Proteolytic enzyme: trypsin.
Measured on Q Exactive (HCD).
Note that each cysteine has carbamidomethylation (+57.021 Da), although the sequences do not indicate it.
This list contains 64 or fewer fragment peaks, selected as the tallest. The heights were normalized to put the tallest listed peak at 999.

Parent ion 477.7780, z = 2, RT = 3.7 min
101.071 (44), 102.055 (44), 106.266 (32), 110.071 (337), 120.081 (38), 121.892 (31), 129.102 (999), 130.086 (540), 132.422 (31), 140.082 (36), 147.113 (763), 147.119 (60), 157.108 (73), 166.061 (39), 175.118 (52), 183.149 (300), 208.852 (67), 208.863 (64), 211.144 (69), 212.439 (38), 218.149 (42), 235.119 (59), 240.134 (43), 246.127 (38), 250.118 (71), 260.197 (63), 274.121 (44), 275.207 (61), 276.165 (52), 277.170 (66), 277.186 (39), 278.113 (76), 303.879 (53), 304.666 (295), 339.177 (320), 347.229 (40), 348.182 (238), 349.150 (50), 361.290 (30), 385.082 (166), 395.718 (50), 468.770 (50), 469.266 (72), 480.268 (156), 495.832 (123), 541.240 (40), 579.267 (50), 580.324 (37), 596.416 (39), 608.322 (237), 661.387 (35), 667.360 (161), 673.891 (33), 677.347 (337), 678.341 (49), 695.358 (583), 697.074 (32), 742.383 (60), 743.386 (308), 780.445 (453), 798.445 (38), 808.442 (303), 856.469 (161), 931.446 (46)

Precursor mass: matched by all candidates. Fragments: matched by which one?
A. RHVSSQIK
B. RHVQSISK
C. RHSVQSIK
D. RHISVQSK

Candidate C, RHSVQSIK. Matched ions (b and y): 8 for A, 7 for B, 11 for C and 4 for D.

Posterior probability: 0.99
Fragment matches: 147.113 y1, 260.197 y2, 347.229 y3, 661.387 y6, 798.445 y7, 480.268 b4, 608.322 b5, 304.666 b5++, 695.358 b6, 348.182 b6++, 808.442 b7, 129.102 y1-H2O, 130.086 y1-NH3, 677.347 b6-H2O, 339.177 b6-H2O++, 395.718 b7-H2O++, 667.360 a6, 780.445 a7, 468.770 p-H2O++, 469.266 p-NH3++, 101.071 Q immonium, 110.071 H immonium